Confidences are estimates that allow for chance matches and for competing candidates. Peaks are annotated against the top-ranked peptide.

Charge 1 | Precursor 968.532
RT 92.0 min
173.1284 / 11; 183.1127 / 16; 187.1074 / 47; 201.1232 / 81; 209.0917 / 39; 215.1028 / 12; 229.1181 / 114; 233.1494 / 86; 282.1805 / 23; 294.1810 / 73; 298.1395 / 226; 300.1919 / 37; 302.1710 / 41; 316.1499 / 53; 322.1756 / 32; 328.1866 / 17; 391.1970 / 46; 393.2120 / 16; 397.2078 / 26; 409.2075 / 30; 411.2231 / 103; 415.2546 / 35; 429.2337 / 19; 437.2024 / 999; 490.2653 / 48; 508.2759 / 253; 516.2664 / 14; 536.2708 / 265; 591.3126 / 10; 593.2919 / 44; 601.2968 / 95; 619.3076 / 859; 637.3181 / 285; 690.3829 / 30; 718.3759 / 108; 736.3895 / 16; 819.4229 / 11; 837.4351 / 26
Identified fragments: y2 = 233.1494 | b2 = 209.0917 | b3 = 322.1756 | b4 = 437.2024 | b5 = 536.2708 | b6 = 637.3181 | b7 = 736.3895 | b8 = 837.4351 | y4-H2O = 415.2546 | b6-H2O = 619.3076 | b7-H2O = 718.3759 | b8-H2O = 819.4229 | a3 = 294.1810 | a4 = 409.2075 | a5 = 508.2759 | int VT-CO = 173.1284 | int VT-H2O = 183.1127 | int DV-CO = 187.1074 | int VT = 201.1232 | int DV = 215.1028 | int ID = 229.1181 | int VTV-H2O = 282.1805 | int DVT-H2O = 298.1395 | int VTV = 300.1919 | int TVT = 302.1710 | int DVT = 316.1499 | int IDV = 328.1866 | int IDVT = 429.2337
Peptide matches:
- [Gln->pyro-Glu]-QPIDVTVTL, probability 0.99
Formula: C44H73N9O15
Intensity explained: 90%
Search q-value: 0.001
Neutral mass: 967.525 Da
Order taken from the database: Q1-P2

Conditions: The sample originates from Homo sapiens. W6/32 immunoprecipitation of MHC class I from CHAPS lysates, TFA elution, split onto C18 Sep-Pak with 5/20/35/50% ACN or sequential elution, C18 desalting; nanoLC (EASY-nLC 1200, C18-AQ, 44 min) on Orbitrap Exploris 480 / Q Exactive, DDA. Enzyme: none (no digestion step). Fragment ions were generated by HCD.